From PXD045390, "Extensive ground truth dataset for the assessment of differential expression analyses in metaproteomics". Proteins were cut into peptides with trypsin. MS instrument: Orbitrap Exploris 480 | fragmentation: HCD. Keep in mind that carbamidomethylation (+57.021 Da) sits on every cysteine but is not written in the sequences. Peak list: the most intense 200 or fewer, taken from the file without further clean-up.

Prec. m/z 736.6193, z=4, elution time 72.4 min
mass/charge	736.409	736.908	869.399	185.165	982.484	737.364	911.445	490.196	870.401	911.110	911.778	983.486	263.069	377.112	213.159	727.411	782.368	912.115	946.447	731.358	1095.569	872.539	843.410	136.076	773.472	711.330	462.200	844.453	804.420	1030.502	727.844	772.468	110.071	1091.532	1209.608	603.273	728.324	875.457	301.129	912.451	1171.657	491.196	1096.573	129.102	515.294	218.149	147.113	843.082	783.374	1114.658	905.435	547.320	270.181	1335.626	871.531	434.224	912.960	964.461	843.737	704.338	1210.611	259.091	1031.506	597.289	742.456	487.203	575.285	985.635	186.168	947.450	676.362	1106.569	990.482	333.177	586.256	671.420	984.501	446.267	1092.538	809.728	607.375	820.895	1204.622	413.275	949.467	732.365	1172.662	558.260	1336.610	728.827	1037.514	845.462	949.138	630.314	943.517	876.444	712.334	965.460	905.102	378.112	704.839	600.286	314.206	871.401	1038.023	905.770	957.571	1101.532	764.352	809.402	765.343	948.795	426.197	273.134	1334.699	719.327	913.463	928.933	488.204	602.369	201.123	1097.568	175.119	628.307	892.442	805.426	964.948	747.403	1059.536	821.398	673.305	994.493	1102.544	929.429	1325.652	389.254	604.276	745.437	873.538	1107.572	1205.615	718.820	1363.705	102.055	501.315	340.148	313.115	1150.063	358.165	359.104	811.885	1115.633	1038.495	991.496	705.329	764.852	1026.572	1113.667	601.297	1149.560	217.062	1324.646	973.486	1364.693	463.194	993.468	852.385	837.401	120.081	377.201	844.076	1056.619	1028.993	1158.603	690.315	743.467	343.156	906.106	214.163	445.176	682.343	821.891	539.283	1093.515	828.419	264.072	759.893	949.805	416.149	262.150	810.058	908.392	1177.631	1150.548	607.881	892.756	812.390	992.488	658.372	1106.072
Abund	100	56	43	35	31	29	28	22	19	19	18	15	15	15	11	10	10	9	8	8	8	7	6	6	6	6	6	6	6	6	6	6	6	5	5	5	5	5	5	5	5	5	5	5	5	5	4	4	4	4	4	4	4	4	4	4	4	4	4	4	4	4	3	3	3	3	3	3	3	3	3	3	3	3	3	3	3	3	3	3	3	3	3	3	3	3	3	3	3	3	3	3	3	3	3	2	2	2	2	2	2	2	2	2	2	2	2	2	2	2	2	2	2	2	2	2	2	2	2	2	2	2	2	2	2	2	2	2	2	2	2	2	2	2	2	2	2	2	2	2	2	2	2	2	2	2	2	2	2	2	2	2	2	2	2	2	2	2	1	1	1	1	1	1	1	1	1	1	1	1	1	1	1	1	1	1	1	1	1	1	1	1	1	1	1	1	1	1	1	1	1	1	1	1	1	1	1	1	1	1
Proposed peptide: VIGFTGASHSYPAHADKLTDAGAETAISR - 99%
Modifications: none
Formula: C128H199N37O43
Monoisotopic mass: 2942.4522 Da
Mass error: -1.4 ppm
Bond coverage: 20 of 28
Neutral mass: 2942.448 Da
Interpreted peaks:
| m/z | ion |
|---|---|
| 175.119 | y1 |
| 262.150 | y2 |
| 446.267 | y4 |
| 547.320 | y5 |
| 676.362 | y6 |
| 747.403 | y7 |
| 804.420 | y8 |
| 875.457 | y9 |
| 990.482 | y10 |
| 1091.532 | y11 |
| 1204.622 | y12 |
| 759.893 | y15(2+) |
| 828.419 | y16(2+) |
| 1037.514 | y20(2+) |
| 1149.560 | y22(2+) |
| 809.402 | y24(3+) |
| 843.082 | y25(3+) |
| 911.110 | y27(3+) |
| 948.795 | y28(3+) |
| 213.159 | b2 |
| 270.181 | b3 |
| 1028.993 | y20-NH3(2+) |
| 704.338 | b14-H2O(2+) |
| 185.165 | a2 |
| 102.055 | Imm-E |
| 110.071 | Imm-H |
| 120.081 | Imm-F |
| 136.076 | Imm-Y |
| 186.168 | a2 isotope |
| 214.163 | b2 isotope |
| 704.839 | b14-H2O(2+) isotope |
| 805.426 | y8 isotope |
| 843.410 | y25(3+) isotope |
| 843.737 | y25(3+) 2nd isotope |
| 844.076 | y25(3+) 3rd isotope |
| 911.445 | y27(3+) isotope |
| 911.778 | y27(3+) 2nd isotope |
| 912.115 | y27(3+) 3rd isotope |
| 1038.023 | y20(2+) isotope |
| 1092.538 | y11 isotope |
| 1150.063 | y22(2+) isotope |
| 1205.615 | y12 isotope |
Probable second peptide in the scan: M[+15.9949]DNLLSANYTDAK, charge 2, m/z 736.34; its peaks: y1 147.113, y2 218.149, b2 263.069, y3 333.177, b3 377.112, y4 434.224, b4 490.196, y5 597.289, b6 690.315, y6 711.330, y7 782.368, y8 869.399, y9 982.484, y10 1095.569, y11 1209.608, y12 1324.646